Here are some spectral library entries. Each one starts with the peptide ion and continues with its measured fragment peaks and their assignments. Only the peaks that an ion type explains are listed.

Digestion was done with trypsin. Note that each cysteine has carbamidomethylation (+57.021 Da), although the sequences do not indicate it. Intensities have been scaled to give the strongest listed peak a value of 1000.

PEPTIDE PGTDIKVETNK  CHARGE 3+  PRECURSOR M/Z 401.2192
127.086/54 a2
129.102/1000 y1-H2O
130.086/110 y1-NH3
147.113/180 y1
155.081/158 b2
159.076/62 int GT
201.123/116 int DI-CO
229.118/46 int DI
256.131/146 b3
261.156/122 y2
353.145/160 b4-H2O
359.708/129 y6 2+
362.203/119 y3
371.156/469 b4
416.249/101 y7 2+
473.238/70 y4-H2O
491.247/98 y4
552.797/86 y10 2+
590.310/411 y5
718.405/144 y6
Assignment confidence: secure